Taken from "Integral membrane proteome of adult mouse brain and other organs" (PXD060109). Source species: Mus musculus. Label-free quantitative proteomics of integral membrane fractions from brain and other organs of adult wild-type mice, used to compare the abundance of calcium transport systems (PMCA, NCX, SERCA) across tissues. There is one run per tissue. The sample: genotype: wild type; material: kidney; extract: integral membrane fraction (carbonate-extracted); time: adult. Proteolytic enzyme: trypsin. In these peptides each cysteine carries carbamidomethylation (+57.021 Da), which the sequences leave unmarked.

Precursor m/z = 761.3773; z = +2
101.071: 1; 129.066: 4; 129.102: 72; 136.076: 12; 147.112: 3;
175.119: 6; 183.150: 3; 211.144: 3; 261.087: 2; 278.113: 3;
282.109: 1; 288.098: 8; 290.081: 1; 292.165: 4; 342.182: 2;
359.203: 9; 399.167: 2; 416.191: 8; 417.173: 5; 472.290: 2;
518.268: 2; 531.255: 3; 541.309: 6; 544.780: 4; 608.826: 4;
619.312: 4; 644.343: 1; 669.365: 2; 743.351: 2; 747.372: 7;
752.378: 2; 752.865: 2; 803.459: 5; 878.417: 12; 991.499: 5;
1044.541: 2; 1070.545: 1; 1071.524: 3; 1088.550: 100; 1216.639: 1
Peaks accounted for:
ion	m/z
imm Q	101.071
imm Y	136.076
y1+	175.119
internal PI-CO	183.150
internal PI	211.144
a2+	278.113
b2-H2O+	288.098
internal YK	292.165
internal PIM	342.182
b3-H2O+	416.191
b3-NH3+	417.173
y5+	518.268
b4+	531.255
y10++	544.780
y11++	608.826
y6+	619.312
b5+	644.343
y7+	747.372
prec-H2O++	752.378
prec-NH3++	752.865
y8+	878.417
y9+	991.499
y10-H2O+	1070.545
y10-NH3+	1071.524
y10+	1088.550
y11+	1216.639
Ranking:
* (fo)-NYKPIMQTTGNAR [75%]
* none of these [25%]